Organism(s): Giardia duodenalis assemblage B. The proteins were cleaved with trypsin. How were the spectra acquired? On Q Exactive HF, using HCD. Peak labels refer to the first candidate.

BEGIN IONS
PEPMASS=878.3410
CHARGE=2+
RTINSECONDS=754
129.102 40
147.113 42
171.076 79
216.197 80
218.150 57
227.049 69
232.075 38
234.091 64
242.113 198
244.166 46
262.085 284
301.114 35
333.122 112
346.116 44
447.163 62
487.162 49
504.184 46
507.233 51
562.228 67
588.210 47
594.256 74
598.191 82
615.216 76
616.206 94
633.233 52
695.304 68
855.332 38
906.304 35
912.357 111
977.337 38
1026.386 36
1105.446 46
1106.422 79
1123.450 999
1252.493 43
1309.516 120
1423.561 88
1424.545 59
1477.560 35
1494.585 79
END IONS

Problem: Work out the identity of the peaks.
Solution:
129.10	y1-H2O
147.11	y1
218.15	y2
232.08	int(C(+57.02)A)
234.09	a2
262.09	b2
301.11	int(NGE)
333.12	b3
346.12	int(C(+57.02)AN)
447.16	b4
487.16	b5-NH3
504.18	b5
562.23	y10^2+
594.26	y5
615.22	b6-H2O
616.21	b6-NH3
633.23	b6
695.30	y6
855.33	y7
912.36	y8
1026.39	y9
1105.45	y10-H2O
1106.42	y10-NH3
1123.45	y10
1252.49	y11
1309.52	y12
1423.56	y13
1477.56	y14-NH3
1494.59	y14

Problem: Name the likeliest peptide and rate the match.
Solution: TC(+57.02)ANGEPNGC(+57.02)TSC(+57.02)EAK
Posterior probability: 99%
Alternatives: none in contention

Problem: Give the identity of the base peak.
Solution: At m/z 1123.450 the ion is y10, which denotes the last 10 residues (PNGCTSCEAK), charge 1+.

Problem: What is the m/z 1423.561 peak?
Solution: The ion at m/z 1423.561 is y13, corresponding to the last 13 residues (NGEPNGCTSCEAK), charge 1+.

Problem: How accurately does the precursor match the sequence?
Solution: Calculated m/z: 878.3402; error: +0.9 ppm.

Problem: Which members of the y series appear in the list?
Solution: y1, y2, y5, y6, y7, y8, y9, y10, y11, y12, y13 and y14.